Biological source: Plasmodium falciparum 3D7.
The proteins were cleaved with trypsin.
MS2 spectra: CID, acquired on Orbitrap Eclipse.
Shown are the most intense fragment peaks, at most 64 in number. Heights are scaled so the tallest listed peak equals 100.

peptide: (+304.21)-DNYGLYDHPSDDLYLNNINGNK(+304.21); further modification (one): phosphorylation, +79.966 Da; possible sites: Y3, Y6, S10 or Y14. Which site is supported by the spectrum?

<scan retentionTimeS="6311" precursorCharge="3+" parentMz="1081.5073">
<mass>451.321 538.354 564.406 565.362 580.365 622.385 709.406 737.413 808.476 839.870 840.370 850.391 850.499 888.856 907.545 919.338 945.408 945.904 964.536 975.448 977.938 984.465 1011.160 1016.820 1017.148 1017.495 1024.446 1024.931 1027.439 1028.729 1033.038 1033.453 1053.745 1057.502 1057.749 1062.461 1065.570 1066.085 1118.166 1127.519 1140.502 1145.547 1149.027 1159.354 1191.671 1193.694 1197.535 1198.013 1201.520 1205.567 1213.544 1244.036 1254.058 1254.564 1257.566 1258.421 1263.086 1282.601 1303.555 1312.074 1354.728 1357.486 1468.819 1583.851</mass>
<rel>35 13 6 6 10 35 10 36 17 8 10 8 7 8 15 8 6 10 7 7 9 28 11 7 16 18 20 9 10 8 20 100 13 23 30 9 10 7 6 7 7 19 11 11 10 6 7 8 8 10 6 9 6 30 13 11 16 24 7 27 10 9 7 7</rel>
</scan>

Fits S10, not Y6: b7 at 1145.547 and b8 at 1282.601. Evidence: b12^2 at 888.856 and b13^2 at 945.408. Fits S10. Does not fit Y14. b7 at 1145.547 and b8 at 1282.601 can be explained by S10 but not by Y3. It is on S10, making the peptide (+304.21)-DNYGLYDHPS(+79.97)DDLYLNNINGNK(+304.21).

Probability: 0.99
Marked peaks: y1 at 451.32, y2 at 565.36, y3 at 622.39, b12-H3PO4^2 at 839.87, b12-H3PO4^2 13C at 840.37, b12^2 at 888.86, b13^2 at 945.41, b13^2 13C at 945.90, b14-H3PO4^2 at 977.94, b7-H2O at 1127.52, b16^2 at 1140.50, b7 at 1145.55, b17^2 at 1197.54, b18^2 at 1254.06, b8 at 1282.60